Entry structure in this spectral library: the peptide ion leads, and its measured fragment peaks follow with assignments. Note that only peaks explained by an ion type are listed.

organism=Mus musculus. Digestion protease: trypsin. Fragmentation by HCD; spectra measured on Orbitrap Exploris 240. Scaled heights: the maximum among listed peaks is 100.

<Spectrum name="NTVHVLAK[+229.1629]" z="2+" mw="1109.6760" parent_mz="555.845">
<mz_values>110.071 188.103 198.087 199.071 209.139 216.098 230.170 237.134 297.155 298.140 315.166 336.202 376.275 398.765 424.231 435.197 447.312 452.225 551.292 560.396 659.464 796.523</mz_values>
<intensity_values>100.00 9.17 11.33 3.49 22.90 16.28 47.49 21.81 8.62 6.71 3.99 3.94 42.14 13.15 5.12 3.81 37.40 17.97 6.56 76.37 43.65 21.06</intensity_values>
<annotation>"H immonium" "a2" "b2-H2O" "b2-NH3" "internal VH-CO" "b2" "tag ion" "internal VH" "b3-H2O" "b3-NH3" "b3" "internal VHV" "y1" "y5++" "a4" "b4-NH3" "y2" "b4" "b5" "y3" "y4" "y5"</annotation>
</Spectrum>
Chance of being right: 0.99

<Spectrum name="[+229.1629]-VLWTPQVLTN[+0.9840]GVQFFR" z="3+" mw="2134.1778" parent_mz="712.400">
<mz_values>120.081 158.092 159.092 175.119 198.123 215.139 217.081 226.118 228.134 230.170 274.103 276.134 285.156 301.243 305.161 322.187 325.187 327.166 329.238 414.327 442.322 452.229 469.255 597.314 628.401 696.382 701.454 729.448 753.403 868.430 926.563 951.468 954.560 969.477 1053.629 1064.552 1082.561 1181.630 1309.691</mz_values>
<intensity_values>20.03 4.02 4.28 13.93 7.81 3.23 3.07 56.93 4.12 23.41 3.20 2.93 3.83 8.77 4.44 5.02 9.99 3.63 22.01 3.60 41.46 4.82 7.31 9.99 40.41 4.12 10.16 100.00 57.08 24.18 7.65 3.08 31.64 43.82 5.45 4.86 33.74 12.59 2.67</intensity_values>
<annotation>"F immonium" "y1-NH3" "W immonium" "y1" "internal PQ-CO" "internal LT" "internal TN[+0.9840]" "internal PQ" "internal QV" "tag ion" "internal TN[+0.9840]G" "internal QF" "internal GVQ" "a1" "y2-NH3" "y2" "internal PQV" "internal TPQ" "b1" "a2" "b2" "y3-NH3" "y3" "y4" "b3" "y5" "a4" "b4" "y6" "y7" "a6" "y8-H2O" "b6" "y8" "b7" "y9-H2O" "y9" "y10" "y11"</annotation>
</Spectrum>
Chance of being right: 0.99

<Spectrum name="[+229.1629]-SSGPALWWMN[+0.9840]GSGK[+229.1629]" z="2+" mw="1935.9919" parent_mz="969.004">
<mz_values>159.091 169.097 226.118 230.170 282.181 289.207 317.202 373.165 376.240 376.275 386.223 404.234 433.260 433.297 461.255 520.328 558.308 559.339 577.350 601.350 611.334 629.345 692.377 714.433 742.429 823.417 900.513 928.508 959.995 1009.496 1086.593 1114.589 1177.569 1195.576 1245.628 1308.659 1360.654 1476.743 1477.747 1533.771 1534.776 1620.803</mz_values>
<intensity_values>9.29 4.64 3.17 85.60 2.98 10.24 21.72 2.37 9.53 18.00 3.79 19.00 6.59 19.33 23.77 12.55 5.57 2.63 100.00 30.62 4.12 66.33 32.43 29.83 71.88 41.61 15.52 39.43 5.48 49.19 7.49 13.56 2.86 33.13 5.89 9.86 21.26 6.00 6.18 4.34 5.08 4.35</intensity_values>
<annotation>"W immonium" "internal PA" "internal GPA" "tag ion" "internal PAL" "a1" "b1" "internal WW" "a2" "y1" "b2-H2O" "b2" "a3" "y2" "b3" "y3" "b4" "y4-H2O" "y4" "a5" "b5-H2O" "b5" "y5" "a6" "b6" "y6" "a7" "b7" "precursor-H2O++" "y7" "a8" "b8" "y8-H2O" "y8" "b9" "y9" "b10" "y11" "y11 isotope" "y12" "y12 isotope" "y13"</annotation>
</Spectrum>
Chance of being right: 0.99

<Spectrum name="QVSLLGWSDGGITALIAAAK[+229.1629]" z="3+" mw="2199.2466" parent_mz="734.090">
<mz_values>157.133 159.091 173.091 185.128 199.180 200.139 227.175 228.134 230.169 286.175 297.155 315.165 376.275 410.239 411.222 428.249 447.312 518.349 523.322 524.304 541.333 580.344 581.326 589.385 598.354 702.469 766.422 784.434 815.552 986.492 987.639 1082.522 1083.525 1100.534</mz_values>
<intensity_values>5.55 6.02 4.93 5.72 4.73 15.47 4.05 13.57 23.14 3.59 5.73 6.93 58.69 11.98 10.75 7.56 76.17 84.18 5.44 5.73 7.24 4.64 4.82 100.00 4.23 41.16 8.13 7.76 11.73 3.88 4.24 7.14 7.52 12.24</intensity_values>
<annotation>"internal AL-CO" "W immonium" "internal TA" "internal AL" "internal LL-CO" "a2" "internal LL" "b2" "tag ion" "internal ITA" "b3-H2O" "b3" "y1" "b4-H2O" "b4-NH3" "b4" "y2" "y3" "b5-H2O" "b5-NH3" "b5" "b6-H2O" "b6-NH3" "y4" "b6" "y5" "b7-H2O" "b7" "y6" "b9" "y8" "b11-H2O" "b11-H2O isotope" "b11"</annotation>
</Spectrum>
Chance of being right: 0.99